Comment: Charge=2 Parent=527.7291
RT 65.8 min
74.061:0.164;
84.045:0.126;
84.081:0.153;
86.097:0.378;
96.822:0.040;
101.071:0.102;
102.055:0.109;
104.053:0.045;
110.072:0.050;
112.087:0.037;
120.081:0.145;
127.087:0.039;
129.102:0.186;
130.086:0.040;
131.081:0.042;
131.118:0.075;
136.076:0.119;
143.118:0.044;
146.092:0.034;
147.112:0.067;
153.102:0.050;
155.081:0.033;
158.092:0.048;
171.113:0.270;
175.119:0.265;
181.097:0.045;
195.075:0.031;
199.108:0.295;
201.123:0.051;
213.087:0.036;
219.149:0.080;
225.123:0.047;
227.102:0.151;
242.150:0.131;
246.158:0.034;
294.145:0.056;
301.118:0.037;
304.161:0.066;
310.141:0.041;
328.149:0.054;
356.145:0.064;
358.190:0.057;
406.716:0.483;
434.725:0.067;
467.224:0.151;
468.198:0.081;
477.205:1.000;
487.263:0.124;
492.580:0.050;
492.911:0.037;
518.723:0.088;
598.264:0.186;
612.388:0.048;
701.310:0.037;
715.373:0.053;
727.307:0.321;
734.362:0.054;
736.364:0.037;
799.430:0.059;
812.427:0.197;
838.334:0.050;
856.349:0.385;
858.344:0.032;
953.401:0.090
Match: TPEEMYER - secure, 99%
Elemental formula: C44H67N11O17S
Intensity explained: 56%
Backbone bonds with an ion: 7 of 7
Observed mass: 1053.444 Da
Specificity: one end was not made by the enzyme
Residues whose order the peaks leave open: none
Matched peaks: y7(2+) (477.205), y6 (856.349), y5 (727.307), b2 (199.108), a2 (171.113), y1 (175.119), y4 (598.264), a1 (74.061), PE internal (227.102), y3 (467.224), Imm-E-18 (84.045), Imm-Y (136.076), Imm-E (102.055), y7 (953.401), precursor-18(2+) (518.723), y7-18(2+) (468.198), y2 (304.161), PEE internal (356.145), b3 (328.149), y6-18 (838.334), y1-17 (158.092), Imm-M (104.053), b2-18 (181.097), b3-18 (310.141), Imm-R-17 (112.087)

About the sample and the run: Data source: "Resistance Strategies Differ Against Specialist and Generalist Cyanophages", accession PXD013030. The sample: organism: Synechococcus; treatment: uninfected. The peptides result from digestion with trypsin. Measured on Q Exactive (HCD).